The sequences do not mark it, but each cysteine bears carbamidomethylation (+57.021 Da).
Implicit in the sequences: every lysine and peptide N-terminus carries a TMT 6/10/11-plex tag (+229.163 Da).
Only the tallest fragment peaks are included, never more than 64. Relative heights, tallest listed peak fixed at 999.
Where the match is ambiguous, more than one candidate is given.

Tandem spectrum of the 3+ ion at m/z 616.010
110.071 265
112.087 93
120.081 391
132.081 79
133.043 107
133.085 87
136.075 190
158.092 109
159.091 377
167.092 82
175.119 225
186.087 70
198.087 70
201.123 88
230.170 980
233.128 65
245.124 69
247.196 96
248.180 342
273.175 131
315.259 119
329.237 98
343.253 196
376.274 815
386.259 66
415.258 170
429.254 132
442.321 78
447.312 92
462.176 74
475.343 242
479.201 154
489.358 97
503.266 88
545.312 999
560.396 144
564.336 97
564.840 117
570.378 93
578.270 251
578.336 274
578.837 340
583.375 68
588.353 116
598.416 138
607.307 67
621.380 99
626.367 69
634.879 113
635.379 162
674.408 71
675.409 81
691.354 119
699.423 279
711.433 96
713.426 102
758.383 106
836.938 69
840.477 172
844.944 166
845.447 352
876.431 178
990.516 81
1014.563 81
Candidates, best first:
  ITRQEIGQIVGCSR	99%
Modifications: only the fixed ones | Elemental formula: C74[13C]4H137N24[15N]O24S | Calculated mass: 1845.0094 Da | Share of listed intensity explained: 37% | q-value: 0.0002 | Neutral mass: 1845.008 Da | Order not fixed by the main ion series: T2-E5, G7-Q8, G11-S13
What each peak is: [(112.087, "immonium R-NH3"), (133.043, "immonium C(cam)"), (158.092, "y1-NH3"), (175.119, "y1"), (230.170, "whole tag"), (245.124, "y2-NH3"), (315.259, "a1"), (343.253, "b1"), (429.254, "b5++"), (462.176, "y4-NH3"), (479.201, "y4"), (578.270, "y5"), (578.336, "b8++"), (578.837, "b8++ iso1"), (583.375, "b3-NH3"), (626.367, "b9-NH3++"), (634.879, "b9++"), (635.379, "b9++ iso1"), (675.409, "b10-H2O++"), (691.354, "y6"), (711.433, "b4-NH3"), (840.477, "b5-NH3"), (876.431, "y8")]

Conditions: Digest: trypsin.